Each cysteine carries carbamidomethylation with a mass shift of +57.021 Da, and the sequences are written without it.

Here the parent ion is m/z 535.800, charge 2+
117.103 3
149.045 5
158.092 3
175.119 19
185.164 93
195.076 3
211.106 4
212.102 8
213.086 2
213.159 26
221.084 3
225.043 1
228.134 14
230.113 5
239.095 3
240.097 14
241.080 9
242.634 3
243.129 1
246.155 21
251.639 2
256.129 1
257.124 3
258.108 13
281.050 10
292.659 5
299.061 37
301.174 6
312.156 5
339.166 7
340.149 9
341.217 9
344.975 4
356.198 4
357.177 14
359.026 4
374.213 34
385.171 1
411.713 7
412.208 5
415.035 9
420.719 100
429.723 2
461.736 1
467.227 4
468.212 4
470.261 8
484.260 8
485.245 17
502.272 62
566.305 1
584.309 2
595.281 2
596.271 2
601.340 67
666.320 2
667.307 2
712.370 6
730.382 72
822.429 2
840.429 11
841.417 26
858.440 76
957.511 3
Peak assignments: 175.119 (y1 +R) | 246.155 (y2 +A) | 374.213 (y3 +Q) | 502.272 (y4 +Q) | 251.639 (y4^2+) | 601.340 (y5 +V) | 301.174 (y5^2+) | 730.382 (y6 +E) | 858.440 (y7 +Q) | 429.723 (y7^2+) | 957.511 (y8 +V) | 213.159 (b2 +LV) | 341.217 (b3 +Q) | 470.261 (b4 +E) | 158.092 (y1-17) | 484.260 (y4-18) | 485.245 (y4-17) | 243.129 (y4-17^2+) | 584.309 (y5-17) | 292.659 (y5-17^2+) | 712.370 (y6-18) | 357.177 (y6-17^2+) | 840.429 (y7-18) | 841.417 (y7-17) | 420.719 (y7-18^2+) | 185.164 (a2) | 228.134 (int. VQ) | 230.113 (int. QE-28) | 240.097 (int. QE-18) | 257.124 (int. QQ) | 258.108 (int. QE)
Peptide matches: {"LVQEVQQAR": "secure"}
Mods: none | Calculated monoisotopic mass: 1069.5880 Da | Bonds covered: 8 of 8

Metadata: Species of origin: Homo sapiens. Which fragmentation method? HCD.